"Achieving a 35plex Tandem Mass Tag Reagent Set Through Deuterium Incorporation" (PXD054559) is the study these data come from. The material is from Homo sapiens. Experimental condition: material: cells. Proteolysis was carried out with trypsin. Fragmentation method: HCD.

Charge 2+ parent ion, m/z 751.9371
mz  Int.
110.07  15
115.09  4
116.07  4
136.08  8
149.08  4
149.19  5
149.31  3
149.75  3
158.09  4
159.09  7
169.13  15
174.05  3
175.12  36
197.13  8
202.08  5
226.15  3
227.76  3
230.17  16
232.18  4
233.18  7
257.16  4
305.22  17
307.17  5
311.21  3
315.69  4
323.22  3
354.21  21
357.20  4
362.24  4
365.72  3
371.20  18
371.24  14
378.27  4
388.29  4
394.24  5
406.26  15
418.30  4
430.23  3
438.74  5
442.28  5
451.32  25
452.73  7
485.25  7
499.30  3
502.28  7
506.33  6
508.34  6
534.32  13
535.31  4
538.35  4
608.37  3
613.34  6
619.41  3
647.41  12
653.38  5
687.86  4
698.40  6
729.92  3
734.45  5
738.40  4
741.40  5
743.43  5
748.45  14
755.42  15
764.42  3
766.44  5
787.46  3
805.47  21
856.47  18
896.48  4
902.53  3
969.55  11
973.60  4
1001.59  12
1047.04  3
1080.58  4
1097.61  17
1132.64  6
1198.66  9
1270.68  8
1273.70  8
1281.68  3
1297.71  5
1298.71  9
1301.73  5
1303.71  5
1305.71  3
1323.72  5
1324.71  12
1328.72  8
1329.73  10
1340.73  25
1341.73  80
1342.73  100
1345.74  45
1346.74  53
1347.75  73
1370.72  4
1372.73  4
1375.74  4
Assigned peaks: y1 +R = 175.12, y3 +PV = 371.24, y4 +M = 502.28, y6 +PV = 698.40, y7 +G = 755.42, y8 +T = 856.47, y9 +L = 969.55, y10 +Q = 1097.61, b1 +(+304.21)-T = 406.26, b2 +Q = 534.32, b3 +L = 647.41, b4 +T = 748.45, b5 +G = 805.47, b6 +P = 902.53, b7 +V = 1001.59, b8 +M = 1132.64, y1-NH3 = 158.09, y2-NH3 = 257.16, y3-NH3 = 354.21, y4-NH3 = 485.25, y7-NH3 = 738.40, y10-NH3 = 1080.58, b5-H2O = 787.46, a1 = 378.27, a2 = 506.33, a3 = 619.41, a7 = 973.60, prec-NH3++ = 743.43, intact tag = 305.22
Candidate sequences: {"(+304.21)-TQLTGPVMPVR": "99%"}
Modified residues: a TMTpro tag on the N-terminus
Theoretical neutral mass: 1501.8611 Da
Mass error: -1.0 ppm
Share of listed intensity explained: 29%
Bonds covered: 9 of 10
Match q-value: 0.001
Taxon: Homo sapiens
Measured neutral mass: 1501.860 Da
Termini: one end was not made by the enzyme
Order not fixed by the main ion series: P9-V10